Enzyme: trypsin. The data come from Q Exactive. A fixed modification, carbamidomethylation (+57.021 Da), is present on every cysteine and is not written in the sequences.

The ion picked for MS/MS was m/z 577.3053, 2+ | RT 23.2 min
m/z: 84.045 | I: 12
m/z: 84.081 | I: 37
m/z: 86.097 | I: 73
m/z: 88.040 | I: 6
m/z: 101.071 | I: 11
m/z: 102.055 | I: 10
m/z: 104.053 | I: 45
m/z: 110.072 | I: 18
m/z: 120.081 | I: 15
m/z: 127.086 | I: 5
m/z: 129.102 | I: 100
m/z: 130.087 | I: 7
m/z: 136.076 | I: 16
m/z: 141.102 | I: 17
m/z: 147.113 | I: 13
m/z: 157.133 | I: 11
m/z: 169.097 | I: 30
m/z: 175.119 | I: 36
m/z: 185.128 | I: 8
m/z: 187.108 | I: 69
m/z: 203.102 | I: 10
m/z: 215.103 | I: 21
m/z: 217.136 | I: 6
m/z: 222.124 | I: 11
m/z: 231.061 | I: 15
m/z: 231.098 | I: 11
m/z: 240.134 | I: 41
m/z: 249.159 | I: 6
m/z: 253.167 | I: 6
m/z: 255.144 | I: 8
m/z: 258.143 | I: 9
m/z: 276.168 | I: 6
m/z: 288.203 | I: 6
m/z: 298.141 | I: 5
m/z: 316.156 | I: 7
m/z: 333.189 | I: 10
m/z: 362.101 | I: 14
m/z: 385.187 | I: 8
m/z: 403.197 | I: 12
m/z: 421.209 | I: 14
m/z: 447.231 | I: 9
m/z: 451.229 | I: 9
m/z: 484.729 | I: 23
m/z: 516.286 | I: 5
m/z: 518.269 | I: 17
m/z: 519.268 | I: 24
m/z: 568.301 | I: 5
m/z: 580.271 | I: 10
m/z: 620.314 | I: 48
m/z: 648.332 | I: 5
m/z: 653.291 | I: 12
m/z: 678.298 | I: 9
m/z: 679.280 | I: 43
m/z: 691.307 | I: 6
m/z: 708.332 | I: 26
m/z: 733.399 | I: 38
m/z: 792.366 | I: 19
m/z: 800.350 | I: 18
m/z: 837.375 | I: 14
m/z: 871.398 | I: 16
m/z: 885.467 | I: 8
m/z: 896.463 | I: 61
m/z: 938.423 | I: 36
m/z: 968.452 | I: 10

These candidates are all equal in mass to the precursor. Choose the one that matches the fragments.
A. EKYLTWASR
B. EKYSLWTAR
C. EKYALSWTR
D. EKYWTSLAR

A, peptide EKYLTWASR.

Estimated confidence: 0.99
Matched peaks: 86.097 (imm. L/I) | 896.463 (y7) | 620.314 (y5) | 240.134 (b2-H2O) | 733.399 (y6) | 84.081 (imm. K-NH3) | 175.119 (y1) | 519.268 (y4) | 136.076 (imm. Y) | 421.209 (b3) | 403.197 (b3-H2O) | 84.045 (imm. E-H2O) | 102.055 (a1) | 333.189 (y3) | 258.143 (b2) | 568.301 (precursor-H2O^2+) | 516.286 (b4-H2O)
Apparently also in the isolation window: DVTEQEFER (2+, m/z 576.76): 215.103 (b2) | 451.229 (y3) | 580.271 (y4) | 708.332 (y5) | 837.375 (y6) | 938.423 (y7)